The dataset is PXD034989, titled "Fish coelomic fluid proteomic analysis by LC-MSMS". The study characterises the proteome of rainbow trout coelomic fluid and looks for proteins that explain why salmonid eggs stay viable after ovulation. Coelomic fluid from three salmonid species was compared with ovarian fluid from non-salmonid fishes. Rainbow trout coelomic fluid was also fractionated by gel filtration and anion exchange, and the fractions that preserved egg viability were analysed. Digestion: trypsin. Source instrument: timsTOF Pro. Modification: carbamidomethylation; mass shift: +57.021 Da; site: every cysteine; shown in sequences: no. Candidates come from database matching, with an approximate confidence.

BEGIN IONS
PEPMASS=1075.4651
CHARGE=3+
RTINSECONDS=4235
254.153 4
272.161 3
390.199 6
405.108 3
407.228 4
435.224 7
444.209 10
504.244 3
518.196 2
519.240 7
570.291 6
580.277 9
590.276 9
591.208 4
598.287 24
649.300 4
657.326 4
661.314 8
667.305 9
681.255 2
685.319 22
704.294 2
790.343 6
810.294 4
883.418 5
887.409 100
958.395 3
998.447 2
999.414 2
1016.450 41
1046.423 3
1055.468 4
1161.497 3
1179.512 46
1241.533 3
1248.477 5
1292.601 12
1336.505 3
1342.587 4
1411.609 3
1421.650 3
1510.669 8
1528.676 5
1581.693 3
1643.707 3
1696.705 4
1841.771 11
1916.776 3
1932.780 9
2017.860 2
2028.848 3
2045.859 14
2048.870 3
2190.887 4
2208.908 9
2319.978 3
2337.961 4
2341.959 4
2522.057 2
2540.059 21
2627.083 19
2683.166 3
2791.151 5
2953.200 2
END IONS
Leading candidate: ASLYYSPTGDADTSVDCEIYEPEAAENEK
Conf.: 99%
Elemental formula: C137H202N32O56S; Calculated mass: 3223.3663 Da; Intensity explained: 86%; Bonds covered: 19 of 28; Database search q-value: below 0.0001; Protein: Antihemorrhagic factor cHLP-B-like (fetub, A0A8C9YDK9); Residues: 238-266; Residues the ladder does not order: A1-L3, P7-T8, G9-D10, A11-D12, S14-V15, P22-E23, N27-K29
Fragment ions:
  887.409 y8
  1179.512 y10
  1016.450 y9
  598.287 b5
  685.319 b6
  2540.059 y23
  2627.083 y24
  2045.859 b19
  1292.601 y11
  444.209 y8++
  590.276 y5
  1932.780 b18
  2208.908 b20
  580.277 b5-H2O
  667.305 b6-H2O
  1510.669 b15-H2O
  661.314 y6
  435.224 b4
  519.240 y4
  570.291 a5
  390.199 y3
  883.418 b8
  1528.676 b15
  2341.959 y21
  657.326 a6
  1696.705 y14
  1342.587 b13
  407.228 a4
  1055.468 b10
  254.153 b3-H2O
  2337.961 b21
  1421.650 y12
  1411.609 b14-H2O
  405.108 int. DCE
  1643.707 b16
  272.161 b3
  1161.497 y10-H2O
  1241.533 b12
  2319.978 b21-H2O
  2522.057 y23-H2O
  999.414 y9-NH3
  2017.860 a19
  998.447 y9-H2O
  2953.200 y26